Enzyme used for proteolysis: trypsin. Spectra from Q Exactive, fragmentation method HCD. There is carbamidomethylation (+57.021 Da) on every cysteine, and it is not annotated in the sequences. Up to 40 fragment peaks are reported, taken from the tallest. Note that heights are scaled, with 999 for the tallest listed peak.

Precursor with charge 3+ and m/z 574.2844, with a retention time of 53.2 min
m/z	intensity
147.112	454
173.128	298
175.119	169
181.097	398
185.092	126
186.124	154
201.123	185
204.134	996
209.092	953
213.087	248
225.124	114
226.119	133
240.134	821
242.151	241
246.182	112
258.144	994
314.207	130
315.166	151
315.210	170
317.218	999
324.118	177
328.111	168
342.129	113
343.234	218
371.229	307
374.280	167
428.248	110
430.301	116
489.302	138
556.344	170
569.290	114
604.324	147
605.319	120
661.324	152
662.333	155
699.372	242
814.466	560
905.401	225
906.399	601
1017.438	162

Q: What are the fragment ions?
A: 147.112 is y1 +K; 246.182 is y2 +V; 374.280 is y3 +K; 489.302 is y4 +D; 604.324 is y5 +D; 814.466 is y7 +PL; 699.372 is y12^2; 209.092 is b2 +[-17.0265]-QP; 324.118 is b3 +D; 181.097 is a2; 328.111 is internal-DPD; 342.129 is internal-PDE; 569.290 is internal-PLDDK

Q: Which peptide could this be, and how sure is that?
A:
#1 [-17.0265]-QPDPDENKPLDDKVK	high, 99%

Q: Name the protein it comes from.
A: Calpastatin (Cast, P27321), residues 587 to 601.

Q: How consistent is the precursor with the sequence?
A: From the calculated m/z, 574.2845, an error of -0.1 ppm follows.